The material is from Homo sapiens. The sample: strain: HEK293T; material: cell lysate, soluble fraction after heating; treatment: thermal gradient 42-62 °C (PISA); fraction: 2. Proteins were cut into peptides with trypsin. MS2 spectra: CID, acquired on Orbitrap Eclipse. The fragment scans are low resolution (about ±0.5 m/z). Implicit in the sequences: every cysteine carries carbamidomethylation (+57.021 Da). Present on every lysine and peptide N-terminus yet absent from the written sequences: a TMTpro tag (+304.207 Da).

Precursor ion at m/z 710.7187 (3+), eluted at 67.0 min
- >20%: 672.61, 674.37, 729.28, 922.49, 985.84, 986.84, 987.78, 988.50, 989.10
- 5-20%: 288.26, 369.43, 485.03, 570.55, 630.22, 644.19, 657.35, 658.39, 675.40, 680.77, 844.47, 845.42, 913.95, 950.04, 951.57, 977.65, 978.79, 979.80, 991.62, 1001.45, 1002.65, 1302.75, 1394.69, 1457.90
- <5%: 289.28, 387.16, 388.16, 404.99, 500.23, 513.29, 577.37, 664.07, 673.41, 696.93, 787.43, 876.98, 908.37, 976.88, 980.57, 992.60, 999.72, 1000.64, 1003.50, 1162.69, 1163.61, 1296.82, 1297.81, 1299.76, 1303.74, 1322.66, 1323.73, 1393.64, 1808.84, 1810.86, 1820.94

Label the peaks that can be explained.
b(7) 2+: 672.61
b(8) 2+: 729.28
y(5): 674.37
b(5) 2+: 570.55
b(12) 2+: 978.79
b(6) 2+: 644.19
b(3)-NH3: 951.57
y(7): 844.47
b(1) 2+: 369.43
y(2): 288.26
b(3) 2+: 485.03
y(8): 991.62
y(5)-NH3: 657.35
y(8) M+1: 992.60
b(2) 2+: 404.99
y(10): 1162.69
y(12): 1393.64
y(6): 787.43
y(11): 1322.66
y(4): 577.37

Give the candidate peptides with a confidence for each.
KACGNFGIPCELR (99%)

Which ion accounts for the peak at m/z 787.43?
The signal at m/z 787.43 is annotated y(6): the last 6 residues (IPCELR), charge 1+.

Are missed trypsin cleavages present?
Total missed: 1 (after K1).

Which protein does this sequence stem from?
Bifunctional phosphoribosylaminoimidazole carboxylase/phosphoribosylaminoimidazole succinocarboxamide synthetase (PAICS, P22234), residues 286 to 298.